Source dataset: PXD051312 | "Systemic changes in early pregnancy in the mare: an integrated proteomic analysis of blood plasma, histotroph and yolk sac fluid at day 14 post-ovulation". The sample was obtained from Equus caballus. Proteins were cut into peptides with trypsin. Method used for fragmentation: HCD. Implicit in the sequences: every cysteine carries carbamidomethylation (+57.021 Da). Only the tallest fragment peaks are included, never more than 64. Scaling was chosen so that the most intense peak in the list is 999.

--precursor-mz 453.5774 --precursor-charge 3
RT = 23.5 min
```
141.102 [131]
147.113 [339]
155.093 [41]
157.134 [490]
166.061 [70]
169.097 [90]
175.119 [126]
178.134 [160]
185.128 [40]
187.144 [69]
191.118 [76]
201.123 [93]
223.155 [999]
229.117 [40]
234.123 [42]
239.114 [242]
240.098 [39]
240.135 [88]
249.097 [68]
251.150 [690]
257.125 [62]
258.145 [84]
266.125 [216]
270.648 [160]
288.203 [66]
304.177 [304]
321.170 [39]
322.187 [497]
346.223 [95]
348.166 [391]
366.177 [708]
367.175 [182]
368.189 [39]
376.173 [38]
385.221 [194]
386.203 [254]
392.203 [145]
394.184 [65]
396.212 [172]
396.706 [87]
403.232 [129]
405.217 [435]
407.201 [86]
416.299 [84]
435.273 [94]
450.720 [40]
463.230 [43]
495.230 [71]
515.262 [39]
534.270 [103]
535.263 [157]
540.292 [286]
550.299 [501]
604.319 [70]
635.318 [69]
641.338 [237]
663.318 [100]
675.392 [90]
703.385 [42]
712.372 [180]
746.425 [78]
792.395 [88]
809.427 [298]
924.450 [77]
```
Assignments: internal PA-28 = 141.102 | y1 = 147.113 | a2 = 157.134 | internal PA = 169.097 | b2 = 185.128 | internal ID-28 = 201.123 | internal IH-28 = 223.155 | internal ID = 229.117 | internal TH = 239.114 | internal IH = 251.150 | internal QQ = 257.125 | y2-17 = 258.145 | internal HQ = 266.125 | y4^2+ = 270.648 | b3-18 = 304.177 | y5^2+ = 321.170 | b3 = 322.187 | internal HID = 366.177 | internal THQ = 367.175 | y3-18 = 385.221 | y3-17 = 386.203 | y10^3+ = 392.203 | internal HQQ = 394.184 | y7-18^2+ = 396.212 | y7-17^2+ = 396.706 | y3 = 403.232 | y7^2+ = 405.217 | internal PATH = 407.201 | b4 = 435.273 | internal HIDP = 463.230 | internal THQQ = 495.230 | b10-17^2+ = 534.270 | internal PATHQ = 535.263 | y4 = 540.292 | b5 = 550.299 | y5 = 641.338 | internal PATHQQ = 663.318 | y6 = 712.372 | y7-17 = 792.395 | y7 = 809.427 | y8 = 924.450
Potential peptides:
#1 AIHIDPATHQQK: very strong
Modifications: none; Calculated mass: 1357.7102 Da; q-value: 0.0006; Protein match: Fatty acid synthase (FASN, F7DDN1); Protein positions: 1136-1147; Species: Equus caballus; Measured neutral mass: 1357.710 Da; Cleavage: one end was not made by the enzyme